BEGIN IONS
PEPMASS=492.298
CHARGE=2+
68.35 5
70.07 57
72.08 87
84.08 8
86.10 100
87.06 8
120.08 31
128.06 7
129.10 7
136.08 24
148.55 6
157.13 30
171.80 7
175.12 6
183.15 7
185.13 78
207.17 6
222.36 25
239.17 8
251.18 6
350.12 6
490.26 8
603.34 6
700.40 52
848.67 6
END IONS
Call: LAVPLSEVR
Posterior probability: 99%
Modified residues: none | Elemental formula: C44H78N12O13 | Calculated mass: 982.5811 Da | Intensity explained: 72% | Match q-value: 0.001 | Protein: Methyltransferase type 11 domain-containing protein (SMACR_08237, A0A8S8ZM87) | Protein's organism: Sordaria macrospora | Order not shown by the fragments: L1-A2, S6-V8
Fragment ions:
  86.10 immonium L/I
  72.08 immonium V
  185.13 b(2)
  70.07 immonium P
  700.40 y(6)
  157.13 a(2)
  490.26 y(4)
  603.34 y(5)
  175.12 y(1)

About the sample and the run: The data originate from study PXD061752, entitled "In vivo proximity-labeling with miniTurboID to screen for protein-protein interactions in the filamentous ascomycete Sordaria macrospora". The sample was sourced from Sordaria macrospora. Sample conditions: material: mycelium, biotin affinity-enriched proteins; medium: Biomalt maize medium. The digest was prepared with trypsin. Run on Q Exactive HF. Charge deconvolution was applied to those fragments whose charge was readable.